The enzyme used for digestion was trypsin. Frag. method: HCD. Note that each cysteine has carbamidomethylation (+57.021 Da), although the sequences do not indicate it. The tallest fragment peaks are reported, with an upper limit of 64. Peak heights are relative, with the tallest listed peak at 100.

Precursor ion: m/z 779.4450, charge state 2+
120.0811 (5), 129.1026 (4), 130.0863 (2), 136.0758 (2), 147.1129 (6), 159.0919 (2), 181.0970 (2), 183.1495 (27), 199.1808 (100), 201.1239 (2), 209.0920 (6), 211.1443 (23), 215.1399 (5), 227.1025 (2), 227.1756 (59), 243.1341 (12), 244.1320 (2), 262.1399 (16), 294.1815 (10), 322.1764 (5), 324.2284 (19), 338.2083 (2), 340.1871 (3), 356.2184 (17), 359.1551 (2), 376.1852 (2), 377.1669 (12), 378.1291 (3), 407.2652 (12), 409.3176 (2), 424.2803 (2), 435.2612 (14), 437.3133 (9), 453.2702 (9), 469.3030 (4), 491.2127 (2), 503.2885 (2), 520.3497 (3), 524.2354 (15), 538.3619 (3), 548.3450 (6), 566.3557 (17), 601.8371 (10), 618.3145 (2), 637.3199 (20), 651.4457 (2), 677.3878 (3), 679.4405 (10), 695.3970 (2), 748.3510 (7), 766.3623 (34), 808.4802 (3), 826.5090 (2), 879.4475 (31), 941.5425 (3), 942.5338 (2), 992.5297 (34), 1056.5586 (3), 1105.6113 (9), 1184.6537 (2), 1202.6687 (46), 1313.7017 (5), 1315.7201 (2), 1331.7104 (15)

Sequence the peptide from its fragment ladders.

In neutral form, the 2+ precursor at m/z 779.4450 has a mass of 1556.875 Da.

From a start of water plus a proton (19.018), the y ions read from the C-terminal end:
y1 147.1129: +128.0951 = K
y2 262.1399: +115.0270 = D
y3 377.1669: +115.0270 = D
y4 524.2354: +147.0685 = F
y5 637.3199: +113.0845 = L/I
y6 766.3623: +129.0424 = E
y7 879.4475: +113.0852 = L/I
y8 992.5297: +113.0822 = L/I
y9 1105.6113: +113.0816 = L/I
y10 1202.6687: +97.0574 = P
y11 1331.7104: +129.0417 = E
MH+ exceeds the last y ion by 226.17, corresponding to perhaps L/I + L/I

b ions read from the N-terminal end; the starting point is a proton (1.007):
b2 227.1756: +226.1683 = perhaps L/I + L/I
b3 356.2184: +129.0428 = E
b4 453.2702: +97.0518 = P
b5 566.3557: +113.0855 = L/I
b6 679.4405: +113.0848 = L/I

Result: [226.1683 Da]EPLLLELFDDK, incomplete where a mass is shown. I and L are not distinguished.

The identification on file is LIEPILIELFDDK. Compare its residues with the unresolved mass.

LI weighs 226.168, for the gap of 226.1683.
Total: 1556.870 Da calculated, 1556.875 Da from the precursor.

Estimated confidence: 99%
Fragment matches:
a2 199.1808
b2 227.1756
y10 1202.6687
y6 766.3623
y8 992.5297
y7 879.4475
PI-CO internal 183.1495
PI internal 211.1443
y5 637.3199
PIL internal 324.2284
b5 566.3557
b3 356.2184
y2 262.1399
y4 524.2354
y11 1331.7104
b4-H2O 435.2612
IE internal 243.1341
y3 377.1669
b6 679.4405
y10²⁺ 601.8371
b4 453.2702
y9 1105.6113
PILI internal 437.3133
y6-H2O 748.3510
b5-H2O 548.3450
EP-H2O internal 209.0920
y1 147.1129
IE-CO internal 215.1399
F immonium 120.0811
IEP-H2O internal 322.1764
y11-H2O 1313.7017
ILIE internal 469.3030
y1-H2O 129.1026
a5 538.3619
FDD internal 378.1291
IEP internal 340.1871
y3-H2O 359.1551
IELF internal 503.2885
EP internal 227.1025
LFDD internal 491.2127
b3-H2O 338.2083
y1-NH3 130.0863
y10-H2O 1184.6537
LFD internal 376.1852
a6 651.4457
y2-H2O 244.1320